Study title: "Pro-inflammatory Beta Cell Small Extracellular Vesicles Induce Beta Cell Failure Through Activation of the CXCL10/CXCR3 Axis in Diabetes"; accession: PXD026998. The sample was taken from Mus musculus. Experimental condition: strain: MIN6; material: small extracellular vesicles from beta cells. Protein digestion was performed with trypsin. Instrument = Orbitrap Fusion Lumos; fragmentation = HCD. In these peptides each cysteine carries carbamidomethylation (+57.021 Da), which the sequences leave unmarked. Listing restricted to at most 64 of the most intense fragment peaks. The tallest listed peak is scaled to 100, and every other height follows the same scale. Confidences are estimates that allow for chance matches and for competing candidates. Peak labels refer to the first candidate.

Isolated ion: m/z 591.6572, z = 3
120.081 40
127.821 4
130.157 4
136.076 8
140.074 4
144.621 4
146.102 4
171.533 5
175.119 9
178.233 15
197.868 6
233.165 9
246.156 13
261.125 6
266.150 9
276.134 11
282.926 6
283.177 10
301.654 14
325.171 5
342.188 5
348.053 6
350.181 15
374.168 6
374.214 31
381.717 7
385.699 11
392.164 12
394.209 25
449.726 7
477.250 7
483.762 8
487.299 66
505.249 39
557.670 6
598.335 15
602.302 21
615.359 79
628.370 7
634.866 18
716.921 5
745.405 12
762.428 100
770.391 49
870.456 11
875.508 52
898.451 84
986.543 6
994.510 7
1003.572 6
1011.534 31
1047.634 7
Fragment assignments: [(175.119, "y1"), (246.156, "y2"), (374.214, "y3"), (487.299, "y4"), (615.359, "y5"), (762.428, "y6"), (381.717, "y6++"), (875.508, "y7"), (1003.572, "y8"), (634.866, "y11++"), (261.125, "b2"), (392.164, "b3"), (505.249, "b4"), (602.302, "b5"), (770.391, "b7"), (898.451, "b8"), (1011.534, "b9"), (598.335, "y5-NH3"), (745.405, "y6-NH3"), (986.543, "y8-NH3"), (994.510, "b9-NH3"), (477.250, "a4"), (870.456, "a8"), (266.150, "PPA internal"), (276.134, "FQ internal"), (342.188, "PMI internal"), (394.209, "PPAQ internal"), (120.081, "imm(F)"), (136.076, "imm(Y)")]
ID: YPMIPPAQLFQLQAR
How sure: 55%
Not ruled out: PYMIPPAQLFQLQAR - 45%
The order of two neighbouring residues is in doubt.